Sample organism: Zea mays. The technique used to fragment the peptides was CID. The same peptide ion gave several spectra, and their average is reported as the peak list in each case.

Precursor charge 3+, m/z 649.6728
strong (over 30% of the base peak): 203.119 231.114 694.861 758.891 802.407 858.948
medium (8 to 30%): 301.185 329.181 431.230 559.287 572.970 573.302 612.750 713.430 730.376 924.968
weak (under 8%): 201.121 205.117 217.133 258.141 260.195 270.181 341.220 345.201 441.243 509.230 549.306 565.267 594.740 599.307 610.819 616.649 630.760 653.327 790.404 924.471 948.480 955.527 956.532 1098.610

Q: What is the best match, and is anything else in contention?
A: VMISGAPASGKGTQC(cam)ELIK
ID confidence: very strong, 99%

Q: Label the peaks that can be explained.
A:
260.195 y2 +IK
790.404 y6
948.480 y8 +GT
610.819 y11(2+) +SGK
694.861 y13(2+) +PA
730.376 y14(2+) +A
758.891 y15(2+) +G
802.407 y16(2+) +S
858.948 y17(2+) +I
572.970 y17(3+)
924.471 y18(2+) +M
616.649 y18(3+)
231.114 b2 +VM
431.230 b4 +IS
559.287 b6 +GA
203.119 a2
201.121 internal IS
258.141 internal ISG
329.181 internal ISGA
441.243 internal PASGK
573.302 y17(3+)+i
924.968 y18(2+)+i